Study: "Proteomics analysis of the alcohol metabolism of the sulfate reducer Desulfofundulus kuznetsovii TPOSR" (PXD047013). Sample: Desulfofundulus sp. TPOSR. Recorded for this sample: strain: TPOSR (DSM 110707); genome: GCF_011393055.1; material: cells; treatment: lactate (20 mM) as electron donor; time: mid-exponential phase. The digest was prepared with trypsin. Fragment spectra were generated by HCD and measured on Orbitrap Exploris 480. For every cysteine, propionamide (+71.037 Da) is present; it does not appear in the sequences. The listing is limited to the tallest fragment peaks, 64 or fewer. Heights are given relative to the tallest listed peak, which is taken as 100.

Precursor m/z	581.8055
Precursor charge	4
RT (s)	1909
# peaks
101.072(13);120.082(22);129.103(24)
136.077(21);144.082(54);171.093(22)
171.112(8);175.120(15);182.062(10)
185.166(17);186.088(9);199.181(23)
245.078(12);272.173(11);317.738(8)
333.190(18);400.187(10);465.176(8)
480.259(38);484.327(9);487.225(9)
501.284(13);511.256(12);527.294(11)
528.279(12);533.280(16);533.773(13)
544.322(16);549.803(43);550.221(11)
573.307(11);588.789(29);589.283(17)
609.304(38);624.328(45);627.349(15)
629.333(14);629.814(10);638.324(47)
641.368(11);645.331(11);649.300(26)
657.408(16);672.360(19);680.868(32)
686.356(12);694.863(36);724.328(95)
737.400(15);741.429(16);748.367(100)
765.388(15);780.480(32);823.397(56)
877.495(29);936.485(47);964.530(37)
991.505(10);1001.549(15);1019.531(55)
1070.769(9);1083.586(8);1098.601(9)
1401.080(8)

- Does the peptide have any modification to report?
  No.

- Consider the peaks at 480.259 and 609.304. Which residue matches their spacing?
  The gap amounts to 129.045; the matching residue is glutamate (E) at residue mass 129.043.

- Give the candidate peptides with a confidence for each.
  DRDYVVKDGQVIIVDEFTGR
Conf.: 99%

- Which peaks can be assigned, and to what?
  * 175.120 = y1
* 333.190 = y3
* 480.259 = y4
* 609.304 = y5
* 724.328 = y6
* 823.397 = y7
* 936.485 = y8
* 649.300 = b5
* 748.367 = b6
* 588.789 = b10^2
* 638.324 = b11^2
* 694.863 = b12^2
* 629.814 = b11-NH3^2
* 686.356 = b12-NH3^2
* 186.088 = int. GQ
* 245.078 = int. DE
* 400.187 = int. DGQV
* 101.072 = Q immonium
* 120.082 = F immonium
* 136.077 = Y immonium

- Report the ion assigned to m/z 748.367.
  That's b6 at m/z 748.367, in other words the first 6 residues (DRDYVV), charge 1+.

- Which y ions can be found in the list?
  y1, y3, y4, y5, y6, y7 and y8.